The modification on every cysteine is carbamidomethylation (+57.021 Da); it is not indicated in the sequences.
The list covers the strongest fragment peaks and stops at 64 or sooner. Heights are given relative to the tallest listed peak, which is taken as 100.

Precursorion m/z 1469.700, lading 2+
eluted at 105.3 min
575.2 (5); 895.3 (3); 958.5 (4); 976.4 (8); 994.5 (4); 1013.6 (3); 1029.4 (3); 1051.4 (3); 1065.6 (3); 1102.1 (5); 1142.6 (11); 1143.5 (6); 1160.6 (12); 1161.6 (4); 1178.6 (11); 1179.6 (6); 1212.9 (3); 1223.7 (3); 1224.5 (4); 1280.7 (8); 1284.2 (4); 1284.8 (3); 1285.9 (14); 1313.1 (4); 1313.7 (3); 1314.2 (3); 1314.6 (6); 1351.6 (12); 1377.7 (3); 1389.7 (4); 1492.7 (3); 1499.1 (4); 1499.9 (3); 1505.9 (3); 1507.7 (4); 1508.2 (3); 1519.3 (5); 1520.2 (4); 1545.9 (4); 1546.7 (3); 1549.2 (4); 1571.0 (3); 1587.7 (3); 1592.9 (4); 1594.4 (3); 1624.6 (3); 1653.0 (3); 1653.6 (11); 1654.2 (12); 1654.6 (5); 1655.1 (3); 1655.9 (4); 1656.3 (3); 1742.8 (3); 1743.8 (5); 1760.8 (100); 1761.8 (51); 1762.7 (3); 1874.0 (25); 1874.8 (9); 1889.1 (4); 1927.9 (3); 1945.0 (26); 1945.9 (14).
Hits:
- GTTTGYDQAVALPALQAGGDESLFAENNK: strong, 90%
Modifications: none | Share of listed intensity explained: 60% | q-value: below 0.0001 | Protein match: Uncharacterized protein (AB1Y20_017967, A0AB34JM48) | Observed mass: 2937.385 Da | Order not shown by the fragments: G1-A9, P13-A14, L15-Q16, A17-G18, G19-F24, A25-K29
Assigned peaks: 575.2 y5, 895.3 b9, 976.4 b10-H2O, 994.5 b10, 1065.6 b11, 1160.6 b12-H2O, 1178.6 b12, 1223.7 y11, 1351.6 y13, 1587.7 b16, 1592.9 y15, 1742.8 y17-H2O, 1743.8 y17-NH3, 1760.8 y17, 1761.8 y17 13C, 1874.0 y18, 1874.8 y18 13C, 1927.9 y19-NH3, 1945.0 y19, 1945.9 y19 13C

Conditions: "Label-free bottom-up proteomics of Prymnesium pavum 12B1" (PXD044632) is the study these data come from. The analysed material came from Prymnesium parvum. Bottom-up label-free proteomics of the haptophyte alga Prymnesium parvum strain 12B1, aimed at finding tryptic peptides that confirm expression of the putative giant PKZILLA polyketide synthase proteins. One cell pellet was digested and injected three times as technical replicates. Recorded for this sample: strain: 12B1; material: lyophilized cell pellet; extract: tryptic peptides (urea/SDS lysate). The digestion used trypsin. MS/MS on Orbitrap Fusion, fragmentation by CID. The fragment scans are low resolution (about ±0.5 m/z).